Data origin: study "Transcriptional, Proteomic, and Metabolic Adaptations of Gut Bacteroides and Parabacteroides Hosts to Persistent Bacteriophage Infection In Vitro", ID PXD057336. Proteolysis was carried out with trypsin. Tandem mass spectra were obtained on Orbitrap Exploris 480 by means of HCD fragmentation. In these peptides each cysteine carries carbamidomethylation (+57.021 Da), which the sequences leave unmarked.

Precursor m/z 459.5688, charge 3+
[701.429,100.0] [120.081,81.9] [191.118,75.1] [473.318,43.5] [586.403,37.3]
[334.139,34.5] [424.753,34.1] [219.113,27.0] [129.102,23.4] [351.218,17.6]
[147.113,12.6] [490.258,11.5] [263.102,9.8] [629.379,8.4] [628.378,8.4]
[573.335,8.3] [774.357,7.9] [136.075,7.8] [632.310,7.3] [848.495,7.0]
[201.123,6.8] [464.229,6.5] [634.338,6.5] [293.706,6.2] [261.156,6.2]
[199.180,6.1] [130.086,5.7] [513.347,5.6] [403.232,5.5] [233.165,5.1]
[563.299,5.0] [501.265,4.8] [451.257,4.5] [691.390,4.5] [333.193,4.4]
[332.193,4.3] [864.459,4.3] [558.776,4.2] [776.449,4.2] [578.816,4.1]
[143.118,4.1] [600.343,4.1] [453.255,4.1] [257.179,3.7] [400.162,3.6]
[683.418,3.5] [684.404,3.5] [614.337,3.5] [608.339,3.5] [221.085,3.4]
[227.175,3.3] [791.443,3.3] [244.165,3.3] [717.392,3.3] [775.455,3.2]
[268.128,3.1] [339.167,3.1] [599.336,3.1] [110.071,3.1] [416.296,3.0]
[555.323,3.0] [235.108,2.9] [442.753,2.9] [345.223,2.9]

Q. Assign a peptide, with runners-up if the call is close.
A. {"LFDHFNISAANK": "near certain"}

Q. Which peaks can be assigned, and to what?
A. 147.113: y1; 332.193: y3; 403.232: y4; 490.258: y5; 717.392: y7; 864.459: y8; 501.265: y9 2+; 632.310: y11 2+; 261.156: b2; 774.357: b6; 558.776: b10 2+; 129.102: y1-H2O; 130.086: y1-NH3; 233.165: a2; 400.162: internal FDH; 110.071: immonium H; 120.081: immonium F

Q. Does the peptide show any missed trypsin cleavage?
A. It has none.

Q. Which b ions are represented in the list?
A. b2, b6 and b10.